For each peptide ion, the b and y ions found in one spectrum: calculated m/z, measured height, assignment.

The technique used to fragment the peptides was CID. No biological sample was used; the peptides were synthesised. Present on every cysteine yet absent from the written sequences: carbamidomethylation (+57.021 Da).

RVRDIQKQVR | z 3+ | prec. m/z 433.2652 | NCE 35
175.119 [37] = y1;
206.643 [11] = b3(2+);
256.177 [11] = b2;
264.156 [100] = b4(2+);
274.187 [5] = y2;
320.698 [5] = b5(2+);
384.727 [21] = b6(2+);
386.245 [21] = y6(2+);
402.246 [21] = y3;
412.278 [47] = b3;
448.775 [5] = b7(2+);
512.804 [26] = b8(2+);
521.809 [5] = y8(2+);
527.305 [11] = b4;
530.341 [42] = y4;
562.338 [42] = b9(2+);
571.344 [42] = y9(2+);
658.399 [5] = y5;
771.484 [53] = y6

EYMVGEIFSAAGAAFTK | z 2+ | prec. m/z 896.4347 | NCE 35
293.113 [5] = b2;
395.229 [19] = y3;
424.154 [16] = b3;
466.266 [21] = y4;
523.222 [14] = b4;
537.303 [14] = y5;
542.295 [4] = y11(2+);
580.244 [11] = b5;
594.325 [56] = y6;
606.817 [7] = y12(2+);
635.327 [7] = y13(2+);
665.362 [46] = y7;
684.862 [11] = y14(2+);
709.286 [23] = b6;
736.399 [42] = y8;
750.382 [28] = y15(2+);
822.370 [51] = b7;
823.431 [70] = y9;
831.913 [39] = y16(2+);
969.439 [26] = b8;
970.499 [100] = y10;
1056.471 [18] = b9;
1083.583 [54] = y11;
1127.508 [19] = b10;
1198.545 [26] = b11;
1212.626 [12] = y12;
1255.566 [12] = b12;
1269.647 [72] = y13;
1326.604 [18] = b13;
1368.716 [14] = y14;
1397.641 [19] = b14;
1499.756 [5] = y15;
1544.709 [11] = b15;
1645.757 [18] = b16

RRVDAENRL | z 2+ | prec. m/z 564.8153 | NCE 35
402.246 [26] = y3;
412.278 [2] = b3;
486.765 [34] = y8(2+);
499.268 [100] = b8(2+);
527.305 [32] = b4;
598.342 [4] = b5;
602.326 [40] = y5;
717.353 [4] = y6;
727.385 [8] = b6;
816.421 [6] = y7;
841.427 [4] = b7;
972.522 [2] = y8

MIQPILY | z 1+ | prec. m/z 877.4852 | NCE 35
295.165 [4] = y2;
373.190 [2] = b3;
408.249 [1] = y3;
470.243 [7] = b4;
505.302 [51] = y4;
583.327 [19] = b5;
633.361 [12] = y5;
696.411 [100] = b6;
746.445 [9] = y6

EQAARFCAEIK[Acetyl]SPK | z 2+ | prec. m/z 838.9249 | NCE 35
244.166 [12] = y2;
258.108 [3] = b2;
329.146 [1] = b3;
331.198 [26] = y3;
432.195 [1] = b7(2+);
467.714 [2] = b8(2+);
501.303 [21] = y4;
532.235 [2] = b9(2+);
556.284 [8] = b5;
561.287 [2] = y9(2+);
588.777 [1] = b10(2+);
614.387 [39] = y5;
639.337 [2] = y10(2+);
673.830 [6] = b11(2+);
674.856 [4] = y11(2+);
703.352 [6] = b6;
710.374 [11] = y12(2+);
717.346 [4] = b12(2+);
743.430 [13] = y6;
765.872 [18] = b13(2+);
774.404 [91] = y13(2+);
814.467 [8] = y7;
863.383 [6] = b7;
934.420 [12] = b8;
974.498 [11] = y8;
1063.463 [82] = b9;
1121.566 [20] = y9;
1176.547 [58] = b10;
1277.667 [2] = y10;
1346.652 [74] = b11;
1348.704 [5] = y11;
1433.684 [100] = b12;
1530.737 [3] = b13

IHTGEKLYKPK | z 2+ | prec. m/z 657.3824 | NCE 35
244.166 [10] = y2;
251.150 [14] = b2;
352.198 [3] = b3;
372.261 [2] = y3;
532.311 [5] = y9(2+);
535.324 [3] = y4;
538.262 [3] = b5;
584.330 [4] = b10(2+);
600.840 [13] = y10(2+);
648.408 [100] = y5;
666.357 [2] = b6;
776.503 [4] = y6;
779.441 [3] = b7;
942.504 [8] = b8;
962.567 [9] = y8;
1063.615 [24] = y9;
1070.599 [20] = b9

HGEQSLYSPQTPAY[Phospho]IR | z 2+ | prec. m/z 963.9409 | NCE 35
288.203 [2] = y2;
324.130 [2] = b3;
452.189 [6] = b4;
531.233 [4] = y3;
539.221 [5] = b5;
602.270 [3] = y4;
652.305 [20] = b6;
699.323 [68] = y5;
800.370 [31] = y6;
802.379 [2] = y13(2+);
815.368 [63] = b7;
866.901 [7] = y14(2+);
895.411 [5] = y15(2+);
902.400 [65] = b8;
928.429 [9] = y7;
999.453 [4] = b9;
1025.482 [100] = y8;
1112.514 [50] = y9;
1127.512 [18] = b10;
1228.559 [30] = b11;
1275.577 [35] = y10;
1388.661 [9] = y11;
1396.649 [4] = b13;
1475.693 [9] = y12;
1639.679 [3] = b14;
1732.794 [3] = y14;
1752.763 [6] = b15;
1789.816 [2] = y15

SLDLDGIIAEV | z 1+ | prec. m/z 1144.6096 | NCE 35
429.234 [2] = b4;
544.334 [7] = y5;
601.356 [7] = y6;
714.367 [43] = b7;
716.383 [2] = y7;
827.451 [53] = b8;
829.467 [3] = y8;
898.488 [37] = b9;
944.494 [3] = y9;
1027.531 [100] = b10

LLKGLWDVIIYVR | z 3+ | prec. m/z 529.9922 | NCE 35
175.119 [5] = y1;
227.175 [8] = b2;
263.192 [1] = b5(2+);
274.187 [14] = y2;
275.671 [13] = y4(2+);
332.213 [19] = y5(2+);
355.270 [12] = b3;
356.231 [8] = b6(2+);
381.747 [7] = y6(2+);
412.292 [2] = b4;
413.745 [6] = b7(2+);
437.251 [72] = y3;
439.261 [11] = y7(2+);
463.279 [42] = b8(2+);
519.821 [95] = b9(2+);
550.335 [100] = y4;
576.363 [34] = b10(2+);
657.895 [8] = b11(2+);
663.419 [37] = y5;
681.401 [10] = y11(2+);
707.429 [5] = b12(2+);
711.455 [2] = b6;
737.943 [2] = y12(2+);
762.487 [2] = y6;
826.482 [10] = b7;
877.514 [1] = y7;
925.551 [28] = b8;
1038.635 [13] = b9

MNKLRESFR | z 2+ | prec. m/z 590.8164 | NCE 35
175.119 [45] = y1;
244.138 [2] = b4(2+);
246.091 [12] = b2;
269.635 [2] = y4(2+);
322.187 [17] = y2;
347.685 [3] = y5(2+);
374.186 [9] = b3;
386.710 [6] = b6(2+);
404.227 [11] = y6(2+);
409.219 [100] = y3;
430.226 [3] = b7(2+);
468.275 [38] = y7(2+);
487.270 [24] = b4;
503.761 [10] = b8(2+);
525.296 [19] = y8(2+);
538.262 [61] = y4;
643.371 [22] = b5;
694.363 [11] = y5;
772.413 [87] = b6;
807.447 [6] = y6;
859.445 [10] = b7;
935.542 [3] = y7;
1006.514 [80] = b8

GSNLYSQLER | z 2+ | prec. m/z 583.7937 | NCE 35
175.119 [4] = y1;
259.104 [10] = b3;
304.162 [16] = y2;
372.188 [32] = b4;
417.246 [12] = y3;
511.767 [16] = y8(2+);
535.251 [38] = b5;
545.304 [12] = y4;
555.283 [14] = y9(2+);
622.283 [5] = b6;
632.336 [85] = y5;
750.342 [5] = b7;
795.400 [100] = y6;
863.426 [9] = b8;
908.484 [10] = y7;
992.468 [9] = b9;
1022.527 [1] = y8

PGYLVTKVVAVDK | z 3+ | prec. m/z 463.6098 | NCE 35
147.113 [9] = y1;
155.081 [8] = b2;
262.140 [16] = y2;
266.160 [2] = y5(2+);
315.695 [4] = y6(2+);
318.145 [24] = b3;
361.208 [10] = y3;
379.742 [17] = y7(2+);
429.758 [18] = b8(2+);
430.266 [20] = y8(2+);
431.229 [36] = b4;
432.245 [53] = y4;
479.292 [4] = b9(2+);
479.800 [12] = y9(2+);
514.811 [10] = b10(2+);
530.297 [43] = b5;
531.314 [100] = y5;
536.342 [15] = y10(2+);
564.345 [6] = b11(2+);
617.874 [36] = y11(2+);
621.858 [19] = b12(2+);
630.382 [80] = y6;
631.345 [54] = b6;
646.385 [100] = y12(2+);
758.477 [11] = y7;
759.440 [25] = b7;
858.508 [6] = b8;
859.525 [15] = y8;
957.577 [4] = b9;
958.593 [6] = y9;
1028.614 [4] = b10

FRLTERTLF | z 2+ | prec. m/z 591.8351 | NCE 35
268.663 [2] = y4(2+);
279.170 [6] = y2;
304.177 [6] = b2;
324.179 [2] = b5(2+);
333.184 [2] = y5(2+);
380.218 [3] = y3;
383.708 [4] = y6(2+);
402.230 [16] = b6(2+);
417.261 [4] = b3;
452.754 [17] = b7(2+);
509.296 [65] = b8(2+);
518.309 [100] = b4;
536.319 [20] = y4;
647.351 [13] = b5;
665.362 [4] = y5;
766.409 [11] = y6;
803.452 [9] = b6;
879.493 [23] = y7;
904.500 [3] = b7;
1017.584 [6] = b8;
1035.595 [2] = y8